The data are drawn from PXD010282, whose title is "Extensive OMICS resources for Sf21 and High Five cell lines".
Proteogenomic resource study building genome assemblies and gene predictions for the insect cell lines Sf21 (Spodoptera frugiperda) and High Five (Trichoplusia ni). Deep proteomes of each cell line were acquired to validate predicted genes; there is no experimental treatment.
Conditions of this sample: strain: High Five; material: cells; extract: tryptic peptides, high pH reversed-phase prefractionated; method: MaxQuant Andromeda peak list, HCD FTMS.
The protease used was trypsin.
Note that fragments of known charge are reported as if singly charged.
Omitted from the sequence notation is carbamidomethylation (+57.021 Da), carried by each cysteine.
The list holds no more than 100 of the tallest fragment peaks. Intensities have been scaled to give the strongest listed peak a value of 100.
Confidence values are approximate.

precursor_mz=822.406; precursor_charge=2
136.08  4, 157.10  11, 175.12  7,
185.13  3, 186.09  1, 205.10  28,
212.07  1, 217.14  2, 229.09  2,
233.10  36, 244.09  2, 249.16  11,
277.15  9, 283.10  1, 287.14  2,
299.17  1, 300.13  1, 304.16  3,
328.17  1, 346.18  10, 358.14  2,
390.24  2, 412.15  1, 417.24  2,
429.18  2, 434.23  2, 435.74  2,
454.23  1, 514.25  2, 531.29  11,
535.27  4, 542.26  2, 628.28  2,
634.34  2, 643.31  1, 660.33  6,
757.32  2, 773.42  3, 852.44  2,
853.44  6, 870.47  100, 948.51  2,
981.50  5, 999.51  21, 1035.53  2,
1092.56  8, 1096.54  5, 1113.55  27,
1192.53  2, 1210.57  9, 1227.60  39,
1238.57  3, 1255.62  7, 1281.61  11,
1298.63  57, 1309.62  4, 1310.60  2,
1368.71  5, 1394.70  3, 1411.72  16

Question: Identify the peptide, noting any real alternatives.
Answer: TMIANNEPLENLER
Probability: 0.99
Also possible: none found

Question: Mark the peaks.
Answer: y1 +R (175.12), y2 +E (304.16), y3 +L (417.24), y4 +N (531.29), y5 +E (660.33), y6 +L (773.42), y7 +P (870.47), y7++ (435.74), y8 +E (999.51), y9 +N (1113.55), y10 +N (1227.60), y11 +A (1298.63), y12 +I (1411.72), b2 +TM (233.10), b3 +I (346.18), y2-NH3 (287.14), y7-NH3 (853.44), y8-H2O (981.50), y9-NH3 (1096.54), y10-NH3 (1210.57), y11-NH3 (1281.61), y12-NH3 (1394.70), b3-H2O (328.17), b6-NH3 (628.28), b7-NH3 (757.32), a2 (205.10), internal IA (185.13), internal AN (186.09), internal NN (229.09), internal NE (244.09), internal IAN (299.17), internal ANN (300.13), internal NNE (358.14), internal ANNE (429.18), internal NEPL (454.23)

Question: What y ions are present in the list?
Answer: y1, y2, y3, y4, y5, y6, y7, y8, y9, y10, y11 and y12.

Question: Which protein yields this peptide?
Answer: Calpain-A isoform X2 (LOC118276629, A0A9R0DZK6, Spodoptera frugiperda), residues 940 to 953; the same sequence is also encoded elsewhere (other genes: 1).